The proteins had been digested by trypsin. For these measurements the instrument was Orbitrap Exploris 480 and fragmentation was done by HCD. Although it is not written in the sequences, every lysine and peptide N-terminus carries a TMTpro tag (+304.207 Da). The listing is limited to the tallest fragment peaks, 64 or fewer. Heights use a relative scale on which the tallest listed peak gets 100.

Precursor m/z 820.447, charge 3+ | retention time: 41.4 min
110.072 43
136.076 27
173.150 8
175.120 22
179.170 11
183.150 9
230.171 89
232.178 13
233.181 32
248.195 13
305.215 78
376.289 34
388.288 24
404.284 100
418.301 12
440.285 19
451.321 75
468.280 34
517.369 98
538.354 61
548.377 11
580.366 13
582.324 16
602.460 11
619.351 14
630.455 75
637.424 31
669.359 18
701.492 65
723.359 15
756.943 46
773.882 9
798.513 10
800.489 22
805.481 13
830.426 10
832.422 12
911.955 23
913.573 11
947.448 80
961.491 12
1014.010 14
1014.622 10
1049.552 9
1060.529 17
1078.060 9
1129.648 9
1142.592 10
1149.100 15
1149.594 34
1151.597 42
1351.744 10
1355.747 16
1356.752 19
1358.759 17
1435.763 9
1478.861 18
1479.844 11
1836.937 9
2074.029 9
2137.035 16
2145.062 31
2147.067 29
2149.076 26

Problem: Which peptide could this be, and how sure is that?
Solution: YNSYDINRDTLYVSK
Certainty: 0.99

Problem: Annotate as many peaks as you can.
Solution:
m/z 451.321: y1+ +K
m/z 538.354: y2+ +S
m/z 637.424: y3+ +V
m/z 800.489: y4+ +Y
m/z 913.573: y5+ +L
m/z 1014.622: y6+ +T
m/z 1129.648: y7+ +D
m/z 756.943: y10++ +INR
m/z 468.280: b1+ +Y
m/z 582.324: b2+ +N
m/z 669.359: b3+ +S
m/z 832.422: b4+ +Y
m/z 947.448: b5+ +D
m/z 1060.529: b6+ +I
m/z 723.359: b9++ +NRD
m/z 773.882: b10++ +T
m/z 830.426: b11++ +L
m/z 911.955: b12++ +Y
m/z 961.491: b13++ +V
m/z 440.285: a1+
m/z 136.076: immonium Y
m/z 305.215: cleaved tag

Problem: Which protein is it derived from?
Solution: DENN domain-containing protein 5B (Dennd5b, A2RSQ0), residues 176 to 190.

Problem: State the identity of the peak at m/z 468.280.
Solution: Ion b1+ is the peak at m/z 468.280: the first residue (Y), charge 1+.